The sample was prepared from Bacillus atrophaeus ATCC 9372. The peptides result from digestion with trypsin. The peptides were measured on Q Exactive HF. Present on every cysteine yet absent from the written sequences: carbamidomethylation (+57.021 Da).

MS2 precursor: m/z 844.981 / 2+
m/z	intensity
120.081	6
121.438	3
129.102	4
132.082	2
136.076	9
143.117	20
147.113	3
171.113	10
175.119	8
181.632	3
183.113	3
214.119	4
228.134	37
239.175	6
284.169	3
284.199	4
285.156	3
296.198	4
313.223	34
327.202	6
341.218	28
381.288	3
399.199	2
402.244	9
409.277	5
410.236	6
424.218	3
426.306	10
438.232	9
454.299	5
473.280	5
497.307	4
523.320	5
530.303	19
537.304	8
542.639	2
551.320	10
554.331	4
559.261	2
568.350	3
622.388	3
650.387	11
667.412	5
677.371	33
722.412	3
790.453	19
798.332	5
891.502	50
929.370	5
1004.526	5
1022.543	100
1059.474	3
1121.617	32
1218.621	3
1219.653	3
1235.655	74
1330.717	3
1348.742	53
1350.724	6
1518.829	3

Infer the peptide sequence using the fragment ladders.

The precursor sits at m/z 844.981 with charge 2+, so the neutral mass is 1687.947 Da.

y ions read from the C-terminal end; the starting point is water plus a proton (19.018):
y1 175.119: +156.101 = R
y? 402.244: +227.125 = a gap (could be A + R, or L/I + N, or Q + V, in either order)
y? 473.280: +71.036 = A
y? 530.303: +57.023 = G
y? 677.371: +147.068 = F
y? 790.453: +113.082 = L/I
y? 891.502: +101.049 = T
y? 1022.543: +131.041 = M
y? 1121.617: +99.074 = V
y? 1235.655: +114.038 = N
y? 1348.742: +113.087 = L/I
y? 1518.829: +170.087 = a gap (could be A + V, or G + L/I, in either order)
Taking the last y ion from MH+ leaves 170.13 = an unresolved gap

b ions read from the N-terminal end; the starting point is a proton (1.007):
b2 171.113: +170.106 = a gap (could be A + V, or G + L/I, in either order)
b3 228.134: +57.021 = G
b4 341.218: +113.084 = L/I
b5 454.299: +113.081 = L/I
b6 568.350: +114.051 = N
b7 667.412: +99.062 = V

Putting the steps together: [gap 170.106]GLLNVMTLFGA[gap 227.125]R. This is not a full sequence. Any L could be I.

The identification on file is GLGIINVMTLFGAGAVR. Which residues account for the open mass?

170.106: GL, 170.106 by calculation
227.125: GAV, 227.127 by calculation
Calculated mass 1687.944 Da; observed 1687.947 Da.

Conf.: confident
Fragment annotation: 175.119 -> y1, 402.244 -> y4, 473.280 -> y5, 530.303 -> y6, 677.371 -> y7, 790.453 -> y8, 891.502 -> y9, 1022.543 -> y10, 1121.617 -> y11, 1235.655 -> y12, 1348.742 -> y13, 1518.829 -> y15, 171.113 -> b2, 228.134 -> b3, 341.218 -> b4, 454.299 -> b5, 568.350 -> b6, 667.412 -> b7, 1004.526 -> y10-H2O, 1218.621 -> y12-NH3, 1330.717 -> y13-H2O, 722.412 -> y14-H2O 2+, 551.320 -> b6-NH3, 650.387 -> b7-NH3, 143.117 -> a2, 313.223 -> a4, 426.306 -> a5, 214.119 -> int(NV), 327.202 -> int(INV), 120.081 -> F immonium